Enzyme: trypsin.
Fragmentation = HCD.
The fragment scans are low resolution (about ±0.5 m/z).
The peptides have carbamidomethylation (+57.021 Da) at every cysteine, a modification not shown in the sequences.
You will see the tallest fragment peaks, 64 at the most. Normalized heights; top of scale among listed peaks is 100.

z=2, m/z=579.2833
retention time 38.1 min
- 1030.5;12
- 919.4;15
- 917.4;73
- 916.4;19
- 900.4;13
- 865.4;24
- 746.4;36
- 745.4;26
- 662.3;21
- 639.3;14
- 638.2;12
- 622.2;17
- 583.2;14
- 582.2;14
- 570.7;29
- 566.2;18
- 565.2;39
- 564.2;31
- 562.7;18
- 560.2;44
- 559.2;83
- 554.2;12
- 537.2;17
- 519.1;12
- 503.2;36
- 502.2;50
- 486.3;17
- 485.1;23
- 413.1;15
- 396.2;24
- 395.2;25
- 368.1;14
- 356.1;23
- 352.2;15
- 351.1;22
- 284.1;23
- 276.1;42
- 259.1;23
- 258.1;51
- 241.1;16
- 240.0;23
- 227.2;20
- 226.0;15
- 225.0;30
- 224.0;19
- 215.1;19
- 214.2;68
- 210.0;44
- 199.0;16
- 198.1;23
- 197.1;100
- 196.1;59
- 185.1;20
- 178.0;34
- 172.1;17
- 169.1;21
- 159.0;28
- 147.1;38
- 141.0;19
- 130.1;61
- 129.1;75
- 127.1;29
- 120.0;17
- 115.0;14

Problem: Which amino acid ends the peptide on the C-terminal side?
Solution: Lysine, K.

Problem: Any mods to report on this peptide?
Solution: No, none to report.

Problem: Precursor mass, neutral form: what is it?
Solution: 1156.552 Da, from (m/z − 1.00728) × 2.

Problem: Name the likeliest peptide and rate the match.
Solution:
  QLGNWGPEEK: confident

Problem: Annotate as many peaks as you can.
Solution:
y5 559.2
y1-H2O 129.1
a2 214.2
y2-H2O 258.1
y4 502.2
y2 276.1
y1 147.1
b2-NH3 225.0
immonium W 159.0
y6 745.4
b4-H2O 395.2
b8-NH3 865.4
y4-NH3 485.1
y8 916.4
b2-H2O 224.0
b4 413.1
b6-NH3 639.3
b5-NH3 582.2
b6-H2O 638.2

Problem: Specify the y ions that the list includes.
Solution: y1, y2, y4, y5, y6 and y8.

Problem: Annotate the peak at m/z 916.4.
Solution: Ion y8 is the peak at m/z 916.4: the last 8 residues (GNWGPEEK), charge 1+.